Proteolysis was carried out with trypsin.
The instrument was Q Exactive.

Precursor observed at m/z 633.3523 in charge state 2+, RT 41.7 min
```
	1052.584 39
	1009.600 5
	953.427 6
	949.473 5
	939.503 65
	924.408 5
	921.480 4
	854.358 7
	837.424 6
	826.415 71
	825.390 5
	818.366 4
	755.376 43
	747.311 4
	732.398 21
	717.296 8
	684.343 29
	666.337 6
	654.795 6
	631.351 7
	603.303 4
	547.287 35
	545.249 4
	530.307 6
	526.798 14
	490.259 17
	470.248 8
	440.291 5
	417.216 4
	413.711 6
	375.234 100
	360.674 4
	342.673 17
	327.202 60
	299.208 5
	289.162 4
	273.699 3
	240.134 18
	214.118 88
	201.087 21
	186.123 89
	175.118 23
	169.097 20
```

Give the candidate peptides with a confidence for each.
{"VNILGFSVFNR": "very high, 98%"}

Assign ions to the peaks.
{"y1": 175.118, "a2": 186.123, "b2": 214.118, "y2": 289.162, "a3": 299.208, "b3": 327.202, "y7(2+)": 413.711, "b4": 440.291, "y8(2+)": 470.248, "y9(2+)": 526.798, "y7": 826.415, "y8-18": 921.480, "y8": 939.503, "y9": 1052.584}

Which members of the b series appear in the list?
b2, b3 and b4.

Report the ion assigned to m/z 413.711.
m/z: 413.711 | Ion: y7(2+) | Description: the last 7 residues (GFSVFNR), charge 2+